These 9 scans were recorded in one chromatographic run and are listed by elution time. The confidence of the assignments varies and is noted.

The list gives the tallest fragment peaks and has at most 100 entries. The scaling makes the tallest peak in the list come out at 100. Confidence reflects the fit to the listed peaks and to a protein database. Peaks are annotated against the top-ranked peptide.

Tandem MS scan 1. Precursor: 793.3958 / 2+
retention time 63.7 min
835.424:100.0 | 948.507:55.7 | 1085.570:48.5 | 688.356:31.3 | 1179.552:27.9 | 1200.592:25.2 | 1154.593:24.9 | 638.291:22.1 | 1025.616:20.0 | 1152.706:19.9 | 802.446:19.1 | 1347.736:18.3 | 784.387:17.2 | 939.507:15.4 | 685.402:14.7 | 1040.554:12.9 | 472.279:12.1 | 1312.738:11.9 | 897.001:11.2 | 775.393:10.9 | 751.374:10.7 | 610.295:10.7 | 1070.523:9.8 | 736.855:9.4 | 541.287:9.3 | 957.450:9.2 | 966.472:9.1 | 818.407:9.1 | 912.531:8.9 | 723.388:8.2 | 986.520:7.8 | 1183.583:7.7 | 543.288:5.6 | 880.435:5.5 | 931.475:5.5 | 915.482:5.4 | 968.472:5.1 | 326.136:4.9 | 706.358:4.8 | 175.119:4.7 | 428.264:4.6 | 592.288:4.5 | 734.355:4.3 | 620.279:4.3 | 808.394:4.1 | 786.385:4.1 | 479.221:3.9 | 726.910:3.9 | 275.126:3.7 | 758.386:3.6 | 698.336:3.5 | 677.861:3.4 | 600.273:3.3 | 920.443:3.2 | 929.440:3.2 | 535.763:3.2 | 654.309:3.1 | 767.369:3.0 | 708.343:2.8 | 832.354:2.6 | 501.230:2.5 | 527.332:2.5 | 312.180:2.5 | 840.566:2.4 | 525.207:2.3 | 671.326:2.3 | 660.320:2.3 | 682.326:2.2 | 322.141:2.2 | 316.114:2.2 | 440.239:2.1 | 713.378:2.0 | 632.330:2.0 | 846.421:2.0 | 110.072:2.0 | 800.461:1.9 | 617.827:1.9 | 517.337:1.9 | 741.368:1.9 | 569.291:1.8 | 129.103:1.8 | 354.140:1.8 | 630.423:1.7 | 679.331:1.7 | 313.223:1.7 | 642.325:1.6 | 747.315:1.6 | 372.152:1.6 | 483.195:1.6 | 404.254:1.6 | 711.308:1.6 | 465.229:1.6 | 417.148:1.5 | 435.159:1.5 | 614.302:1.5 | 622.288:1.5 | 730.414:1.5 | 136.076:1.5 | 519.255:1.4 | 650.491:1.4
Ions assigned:
  110.072 immonium H
  175.119 y1
  312.180 y2
  354.140 int(TDH)
  440.239 y3
  501.230 b5
  541.287 y4
  543.288 y8(2+)
  592.288 y9-NH3(2+)
  610.295 a6
  620.279 b6-H2O
  638.291 b6
  642.325 y10-H2O(2+)
  671.326 y5-NH3
  688.356 y5
  708.343 y11(2+)
  734.355 b7-NH3
  736.855 y12(2+)
  751.374 b7
  784.387 precursor-H2O(2+)
  818.407 y6-NH3
  835.424 y6
  880.435 b8-H2O
  931.475 y7-NH3
  948.507 y7
  1085.570 y8
  1183.583 y9-NH3
  1200.592 y9
Peptide candidates:
1. LGNTDHIFFTQHR (99%)
Chemical formula: C71H104N22O20
Observed mass: 1584.777 Da
Order not shown by the fragments: N3-T4

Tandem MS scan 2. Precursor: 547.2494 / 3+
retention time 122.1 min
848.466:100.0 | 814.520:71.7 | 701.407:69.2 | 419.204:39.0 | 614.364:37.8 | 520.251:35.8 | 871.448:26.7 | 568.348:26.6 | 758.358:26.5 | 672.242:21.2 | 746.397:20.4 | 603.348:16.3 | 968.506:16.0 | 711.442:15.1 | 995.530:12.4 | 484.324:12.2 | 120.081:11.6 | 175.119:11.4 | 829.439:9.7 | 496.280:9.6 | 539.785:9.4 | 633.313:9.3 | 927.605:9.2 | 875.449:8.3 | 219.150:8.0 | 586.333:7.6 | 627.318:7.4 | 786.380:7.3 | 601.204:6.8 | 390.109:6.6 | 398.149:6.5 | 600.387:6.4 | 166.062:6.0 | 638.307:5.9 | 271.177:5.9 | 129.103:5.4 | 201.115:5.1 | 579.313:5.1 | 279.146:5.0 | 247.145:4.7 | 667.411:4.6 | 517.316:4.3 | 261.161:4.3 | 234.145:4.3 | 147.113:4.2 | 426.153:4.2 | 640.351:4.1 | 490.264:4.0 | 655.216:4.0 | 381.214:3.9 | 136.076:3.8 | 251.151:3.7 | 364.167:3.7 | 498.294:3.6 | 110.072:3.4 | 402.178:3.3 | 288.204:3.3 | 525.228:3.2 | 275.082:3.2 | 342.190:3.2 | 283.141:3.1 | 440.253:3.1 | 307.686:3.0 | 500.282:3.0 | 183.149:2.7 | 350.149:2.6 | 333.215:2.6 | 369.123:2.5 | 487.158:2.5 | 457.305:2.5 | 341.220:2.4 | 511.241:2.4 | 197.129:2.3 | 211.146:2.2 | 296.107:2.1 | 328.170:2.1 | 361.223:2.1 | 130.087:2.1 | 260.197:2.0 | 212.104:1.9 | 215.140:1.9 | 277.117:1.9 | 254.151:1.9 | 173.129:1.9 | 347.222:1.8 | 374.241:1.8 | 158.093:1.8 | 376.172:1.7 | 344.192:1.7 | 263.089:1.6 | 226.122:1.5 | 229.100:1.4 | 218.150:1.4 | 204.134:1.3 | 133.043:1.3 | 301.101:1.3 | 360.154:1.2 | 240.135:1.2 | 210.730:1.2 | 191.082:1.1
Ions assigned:
  129.103 y1-H2O
  130.087 y1-NH3
  133.043 immonium C(cam)
  136.076 immonium Y
  147.113 y1
  234.145 y2
  275.082 b2
  333.215 y3
  390.109 b3
  487.158 b4
  496.280 y4
  601.204 b5
  627.318 y5
  655.216 b6-NH3
  672.242 b6
  758.358 y6
  871.448 y7
  968.506 y8
Peptide candidates:
1. NC(cam)DPNAPLMMYVSK (99%)
Chemical formula: C69H110N18O22S3
Protein match: Elongation factor 2, putative (BN1205_043820, B6KID3)
Observed mass: 1638.726 Da
Order not shown by the fragments: N1-C2

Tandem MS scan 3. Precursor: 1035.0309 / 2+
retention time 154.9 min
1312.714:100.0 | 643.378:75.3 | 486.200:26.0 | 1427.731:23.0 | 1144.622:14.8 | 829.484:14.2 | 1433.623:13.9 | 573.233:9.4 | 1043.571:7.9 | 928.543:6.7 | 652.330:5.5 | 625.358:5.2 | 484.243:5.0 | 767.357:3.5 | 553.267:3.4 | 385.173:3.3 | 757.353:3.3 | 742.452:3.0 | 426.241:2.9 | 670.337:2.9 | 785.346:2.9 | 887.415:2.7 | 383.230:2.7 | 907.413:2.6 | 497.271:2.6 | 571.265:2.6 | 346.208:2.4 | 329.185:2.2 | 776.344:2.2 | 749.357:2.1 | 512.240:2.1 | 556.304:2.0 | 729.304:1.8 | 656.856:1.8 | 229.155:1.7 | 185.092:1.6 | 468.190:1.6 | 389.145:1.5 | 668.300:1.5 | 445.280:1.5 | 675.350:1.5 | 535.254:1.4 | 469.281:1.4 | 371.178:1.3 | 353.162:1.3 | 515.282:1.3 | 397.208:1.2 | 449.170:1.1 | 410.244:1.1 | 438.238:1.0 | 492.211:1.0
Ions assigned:
  185.092 int(SP)
  329.185 y3-NH3
  346.208 y3
  383.230 int(VSVP)
  385.173 int(DPAT)
  389.145 int(SWD)
  438.238 b5-H2O
  445.280 y4
  484.243 int(PATDV)
  486.200 int(PSWD)
  497.271 int(PTVQA)
  625.358 y6-H2O
  643.378 y6
  656.856 y13(2+)
  742.452 y7
  757.353 b7
  829.484 y8
  907.413 b9-H2O
  928.543 y9
  1043.571 y10
  1144.622 y11
  1312.714 y13
  1427.731 y14
Peptide candidates:
1. ALSPSWDPATDVSVPTVQAK (99%)
Chemical formula: C92H145N23O31
Protein match: Cation-transporting ATPase, putative (BN1205_009870, B9QI36)
Observed mass: 2068.047 Da
Order not shown by the fragments: A1-W6, P8-A9, P15-T16, Q18-K20

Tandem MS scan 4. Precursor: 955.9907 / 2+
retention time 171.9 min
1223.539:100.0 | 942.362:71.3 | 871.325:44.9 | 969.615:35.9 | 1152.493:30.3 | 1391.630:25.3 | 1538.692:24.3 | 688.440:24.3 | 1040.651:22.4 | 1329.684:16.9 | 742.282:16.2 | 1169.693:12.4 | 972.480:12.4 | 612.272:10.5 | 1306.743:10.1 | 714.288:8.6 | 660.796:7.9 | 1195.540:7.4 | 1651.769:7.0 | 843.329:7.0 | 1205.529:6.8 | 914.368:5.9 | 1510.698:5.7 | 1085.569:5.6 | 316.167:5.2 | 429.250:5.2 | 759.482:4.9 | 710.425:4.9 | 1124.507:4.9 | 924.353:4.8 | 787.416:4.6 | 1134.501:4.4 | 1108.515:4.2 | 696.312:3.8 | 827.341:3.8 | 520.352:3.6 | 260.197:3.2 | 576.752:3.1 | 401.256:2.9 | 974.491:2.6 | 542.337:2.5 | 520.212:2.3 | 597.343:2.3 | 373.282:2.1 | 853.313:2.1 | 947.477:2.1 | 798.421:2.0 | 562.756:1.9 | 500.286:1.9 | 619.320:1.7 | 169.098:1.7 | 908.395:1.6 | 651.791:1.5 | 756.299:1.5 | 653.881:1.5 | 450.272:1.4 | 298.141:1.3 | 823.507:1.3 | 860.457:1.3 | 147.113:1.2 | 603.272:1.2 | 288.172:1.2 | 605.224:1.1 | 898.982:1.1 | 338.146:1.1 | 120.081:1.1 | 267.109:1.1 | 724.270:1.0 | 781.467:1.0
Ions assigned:
  120.081 immonium F
  147.113 y1
  169.098 int(AP)
  260.197 y2
  267.109 int(EH)
  298.141 b3-H2O
  316.167 int(PAF)
  338.146 int(HEA)
  373.282 y3
  429.250 int(PAFI)
  450.272 int(PLAPA)
  520.212 b9(2+)
  520.352 y4
  542.337 int(PAFII)
  576.752 b10(2+)
  597.343 int(PLAPAF)
  603.272 b11-H2O(2+)
  605.224 b5
  612.272 b11(2+)
  651.791 b12-H2O(2+)
  653.881 y12(2+)
  660.796 b12(2+)
  688.440 y6
  696.312 b13(2+)
  714.288 a6
  724.270 b6-H2O
  742.282 b6
  759.482 y7
  798.421 y14(2+)
  843.329 a7
  853.313 b7-H2O
  871.325 b7
  914.368 a8
  924.353 b8-H2O
  942.362 b8
  947.477 precursor-NH3(2+)
  969.615 y9
  1040.651 y10
  1124.507 a10
  1134.501 b10-H2O
  1152.493 b10
  1169.693 y11
  1195.540 a11
  1205.529 b11-H2O
  1223.539 b11
  1306.743 y12
  1391.630 b13
  1510.698 a14
  1538.692 b14
  1651.769 b15
Peptide candidates:
1. DSLC(cam)EHEAPLAPAFIIK (99%)
Chemical formula: C86H135N21O26S
Protein match: SAG-related sequence SRS48K (TGVEG_207010, V4ZFX7)
Observed mass: 1909.967 Da
Order not shown by the fragments: D1-L3, C4-E5

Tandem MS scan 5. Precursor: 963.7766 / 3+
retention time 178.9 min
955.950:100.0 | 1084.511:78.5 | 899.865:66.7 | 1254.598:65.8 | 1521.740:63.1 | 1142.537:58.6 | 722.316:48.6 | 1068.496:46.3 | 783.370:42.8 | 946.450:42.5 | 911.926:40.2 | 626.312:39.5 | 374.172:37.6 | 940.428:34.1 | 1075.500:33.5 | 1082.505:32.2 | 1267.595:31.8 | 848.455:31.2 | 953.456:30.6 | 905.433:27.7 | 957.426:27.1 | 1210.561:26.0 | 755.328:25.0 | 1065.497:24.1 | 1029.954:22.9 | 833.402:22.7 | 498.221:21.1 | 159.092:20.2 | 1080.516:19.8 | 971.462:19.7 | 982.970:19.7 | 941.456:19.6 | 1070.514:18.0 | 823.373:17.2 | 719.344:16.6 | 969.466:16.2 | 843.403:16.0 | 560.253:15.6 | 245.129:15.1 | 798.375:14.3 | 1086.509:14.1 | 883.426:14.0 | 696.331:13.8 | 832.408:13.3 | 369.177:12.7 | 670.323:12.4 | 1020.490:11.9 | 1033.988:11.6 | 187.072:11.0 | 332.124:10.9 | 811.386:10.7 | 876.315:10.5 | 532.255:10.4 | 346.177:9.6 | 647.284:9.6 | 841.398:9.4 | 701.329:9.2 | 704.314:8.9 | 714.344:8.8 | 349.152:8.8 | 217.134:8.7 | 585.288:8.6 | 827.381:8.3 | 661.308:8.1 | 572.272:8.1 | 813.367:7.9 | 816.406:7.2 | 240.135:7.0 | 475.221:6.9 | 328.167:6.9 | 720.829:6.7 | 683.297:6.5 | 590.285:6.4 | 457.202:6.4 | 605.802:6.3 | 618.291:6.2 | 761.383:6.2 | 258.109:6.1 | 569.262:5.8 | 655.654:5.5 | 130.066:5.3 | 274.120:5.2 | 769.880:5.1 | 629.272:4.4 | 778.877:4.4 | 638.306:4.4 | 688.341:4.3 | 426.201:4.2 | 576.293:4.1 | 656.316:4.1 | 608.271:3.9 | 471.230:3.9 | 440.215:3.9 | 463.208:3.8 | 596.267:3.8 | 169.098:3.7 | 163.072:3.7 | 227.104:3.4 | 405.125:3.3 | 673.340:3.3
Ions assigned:
  159.092 immonium W
  163.072 y2
  187.072 b2
  240.135 int(APA)
  258.109 b3
  328.167 int(PFT-H2O)
  346.177 int(PFT)
  349.152 y3
  369.177 int(EAPA)
  374.172 int(EPF)
  426.201 b5
  475.221 int(EPFT)
  498.221 int(PAAEE)
  532.255 b11-H2O(2+)
  560.253 int(PFEW)
  572.272 int(PEPFT)
  585.288 int(PTEEK)
  608.271 b7-H2O
  647.284 int(PFEWS)
  661.308 b13-H2O(2+)
  704.314 y6-H2O
  719.344 int(PFTPFE)
  722.316 y6
  755.328 b8
  823.373 y7
  883.426 b9
  911.926 b17(2+)
  1033.988 b19(2+)
  1075.500 b20-H2O(2+)
  1084.511 b20(2+)
  1210.561 b12
Peptide candidates:
1. GEAPAAEEKPTEEKEPEPFTPFEWSG (90%)
Chemical formula: C130H185N29O46
Observed mass: 2888.308 Da
Order not shown by the fragments: G1-E2, P4-A5, A6-E8, P10-E12, E13-E17, P18-F19, P21-E23, S25-G26

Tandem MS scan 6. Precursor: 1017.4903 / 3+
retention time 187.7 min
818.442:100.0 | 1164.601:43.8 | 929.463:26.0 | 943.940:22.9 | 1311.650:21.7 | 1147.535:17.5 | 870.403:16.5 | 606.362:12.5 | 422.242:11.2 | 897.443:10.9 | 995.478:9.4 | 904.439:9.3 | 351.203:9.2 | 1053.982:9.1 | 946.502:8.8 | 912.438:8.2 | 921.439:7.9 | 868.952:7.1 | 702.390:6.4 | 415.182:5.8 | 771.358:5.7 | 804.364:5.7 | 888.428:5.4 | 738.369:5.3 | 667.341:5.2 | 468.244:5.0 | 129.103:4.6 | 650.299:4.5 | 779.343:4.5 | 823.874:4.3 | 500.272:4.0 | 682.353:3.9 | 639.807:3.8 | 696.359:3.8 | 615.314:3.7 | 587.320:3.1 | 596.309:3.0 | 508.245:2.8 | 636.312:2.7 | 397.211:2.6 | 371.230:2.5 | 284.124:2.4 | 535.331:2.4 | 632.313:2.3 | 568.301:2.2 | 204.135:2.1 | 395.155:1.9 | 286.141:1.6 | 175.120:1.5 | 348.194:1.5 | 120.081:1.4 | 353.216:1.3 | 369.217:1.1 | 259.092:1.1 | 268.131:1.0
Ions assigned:
  120.081 immonium F
  129.103 y1-H2O
  204.135 y2
  259.092 int(EE)
  284.124 int(PDA)
  351.203 y3
  353.216 b3-H2O
  371.230 b3
  397.211 int(PDAL)
  422.242 y4
  468.244 int(PDALA)
  500.272 b4
  535.331 y5
  606.362 y6
  615.314 int(PDALAF)
  639.807 b11(2+)
  804.364 b14-H2O(2+)
  818.442 y8
  870.403 b15(2+)
  929.463 y9-NH3
  943.940 b16(2+)
  946.502 y9
  1164.601 y11
Peptide candidates:
1. LKEEPVSNHDELM(ox)SNFFAQPDALAFGK (90%)
Chemical formula: C136H204N34O44S
Observed mass: 3049.449 Da
Order not shown by the fragments: L1-E3, P5-E11, L12-N15, F17-A18, P20-D21, G26-K27

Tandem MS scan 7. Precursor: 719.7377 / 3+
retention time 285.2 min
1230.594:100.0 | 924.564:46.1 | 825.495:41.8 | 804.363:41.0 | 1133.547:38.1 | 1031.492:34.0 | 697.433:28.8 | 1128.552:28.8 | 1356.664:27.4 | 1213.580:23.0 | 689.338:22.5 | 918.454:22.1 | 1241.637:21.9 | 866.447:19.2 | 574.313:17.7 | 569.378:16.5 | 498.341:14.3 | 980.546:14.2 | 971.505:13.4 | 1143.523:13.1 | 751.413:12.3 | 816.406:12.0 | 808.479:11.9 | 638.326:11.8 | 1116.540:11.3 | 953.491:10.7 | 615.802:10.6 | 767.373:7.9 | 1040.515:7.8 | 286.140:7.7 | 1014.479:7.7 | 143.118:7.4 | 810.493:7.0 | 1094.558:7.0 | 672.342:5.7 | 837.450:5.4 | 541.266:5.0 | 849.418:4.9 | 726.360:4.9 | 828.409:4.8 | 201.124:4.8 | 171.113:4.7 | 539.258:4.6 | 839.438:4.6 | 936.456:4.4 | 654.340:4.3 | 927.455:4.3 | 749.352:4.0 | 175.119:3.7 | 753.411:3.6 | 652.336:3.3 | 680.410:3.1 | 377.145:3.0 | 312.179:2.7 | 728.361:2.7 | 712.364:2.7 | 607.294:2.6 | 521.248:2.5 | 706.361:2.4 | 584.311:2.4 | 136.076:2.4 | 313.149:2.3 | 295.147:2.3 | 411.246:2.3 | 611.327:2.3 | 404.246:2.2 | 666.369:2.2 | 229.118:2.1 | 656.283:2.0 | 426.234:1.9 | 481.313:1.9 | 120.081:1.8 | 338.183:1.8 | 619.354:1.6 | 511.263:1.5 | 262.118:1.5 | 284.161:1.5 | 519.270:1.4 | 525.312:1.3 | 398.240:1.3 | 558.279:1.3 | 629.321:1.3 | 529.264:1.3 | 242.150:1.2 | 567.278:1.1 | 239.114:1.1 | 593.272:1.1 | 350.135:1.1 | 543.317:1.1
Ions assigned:
  136.076 immonium Y
  175.119 y1
  284.161 b3-H2O
  350.135 int(GEY)
  481.313 y4-NH3
  498.341 y4
  543.317 b5
  569.378 y5
  654.340 b6-H2O
  680.410 y6-NH3
  697.433 y6
  825.495 y7
  924.564 y8
  953.491 b9-H2O
  971.505 b9
Peptide candidates:
1. TSIQLELGEYVVQQAPLLR (90%)
Chemical formula: C97H161N25O30
Protein match: fructose-bisphosphatase (BN1205_043910, B6KIC4)
Observed mass: 2156.191 Da
Order not shown by the fragments: T1-L5, E6-E9, Y10-V11, P16-L18

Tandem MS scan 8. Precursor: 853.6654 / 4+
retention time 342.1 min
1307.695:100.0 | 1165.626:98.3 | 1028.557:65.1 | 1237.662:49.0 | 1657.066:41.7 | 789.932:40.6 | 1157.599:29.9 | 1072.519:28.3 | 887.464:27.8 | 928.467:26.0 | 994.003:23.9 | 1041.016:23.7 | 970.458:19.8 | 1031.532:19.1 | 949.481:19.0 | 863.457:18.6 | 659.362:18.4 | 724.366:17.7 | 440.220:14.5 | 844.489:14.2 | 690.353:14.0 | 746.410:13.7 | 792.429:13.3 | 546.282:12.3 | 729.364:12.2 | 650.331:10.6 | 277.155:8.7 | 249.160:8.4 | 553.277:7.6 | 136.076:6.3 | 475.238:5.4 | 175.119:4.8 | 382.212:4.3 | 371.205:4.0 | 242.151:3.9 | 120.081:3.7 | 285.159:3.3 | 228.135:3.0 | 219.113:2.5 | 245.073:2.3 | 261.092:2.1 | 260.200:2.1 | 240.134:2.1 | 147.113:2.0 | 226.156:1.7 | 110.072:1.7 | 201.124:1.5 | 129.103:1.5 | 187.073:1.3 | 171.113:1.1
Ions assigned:
  110.072 immonium H
  136.076 immonium Y
  171.113 int(GI)
  175.119 y1
  228.135 int(LN)
  249.160 a2
  261.092 int(ME)
  277.155 b2
  440.220 b3
  475.238 y3
  546.282 y4
  650.331 b5-NH3
  659.362 y5
  724.366 b6
  746.410 y14(2+)
  789.932 y15(2+)
  863.457 y16(2+)
  949.481 b8-NH3
  1028.557 y9
  1072.519 y20(2+)
  1165.626 y10
  1307.695 y12
Peptide candidates:
1. LYYLNGIEC(cam)AASAMEM(ox)SAIAAHNAALLAYHR (60%)
2. LYYLNGIEC(cam)AASAM(ox)EMSAIAAHNAALLAYHR (30%)
Same sequence; the site is what is uncertain.
Protein match: Prenylcysteine oxidase 1 (PCYOX1, Q9UHG3)
Observed mass: 3410.632 Da

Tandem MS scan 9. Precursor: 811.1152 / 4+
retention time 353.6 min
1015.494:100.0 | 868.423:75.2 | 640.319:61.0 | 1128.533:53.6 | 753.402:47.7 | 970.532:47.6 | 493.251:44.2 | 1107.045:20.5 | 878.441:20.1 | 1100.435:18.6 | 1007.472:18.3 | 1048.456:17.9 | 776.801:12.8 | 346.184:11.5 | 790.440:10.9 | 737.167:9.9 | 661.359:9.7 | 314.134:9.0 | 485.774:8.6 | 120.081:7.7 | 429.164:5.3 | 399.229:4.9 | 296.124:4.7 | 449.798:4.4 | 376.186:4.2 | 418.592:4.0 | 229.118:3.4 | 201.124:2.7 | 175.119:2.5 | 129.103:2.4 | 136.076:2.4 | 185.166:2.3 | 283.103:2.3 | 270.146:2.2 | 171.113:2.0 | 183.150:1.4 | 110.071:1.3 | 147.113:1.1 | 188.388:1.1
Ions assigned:
  110.071 immonium H
  120.081 immonium F
  136.076 immonium Y
  171.113 int(GL)
  175.119 y1
  201.124 int(DI-CO)
  229.118 int(DI)
  296.124 int(DPT-H2O)
  314.134 int(DPT)
  346.184 y4
  376.186 int(DIF)
  429.164 int(DPTD)
  493.251 y5
  640.319 y6
  753.402 y7
  868.423 y8
  1015.494 y9
Peptide candidates:
1. IYDDHGEEGLENGGAGADPTDIFDLFFGGGR (60%)
2. none of these (40%)
Observed mass: 3240.432 Da

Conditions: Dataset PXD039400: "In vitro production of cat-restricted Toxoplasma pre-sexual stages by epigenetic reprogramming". Species listed for the study: Homo sapiens and Toxoplasma gondii RH. Sample conditions: strain: RH AP2XII-1 mAID / AP2XI-2 mAID; material: infected human foreskin fibroblast cells; genotype: AP2XII-1 and AP2XI-2 conditional double knockdown (auxin-inducible degron); treatment: indole-3-acetic acid (AP2 depletion); time: 48 h; medium: DMEM with 10% fetal bovine serum. Proteins were proteolysed with trypsin. Measured on Q Exactive HF.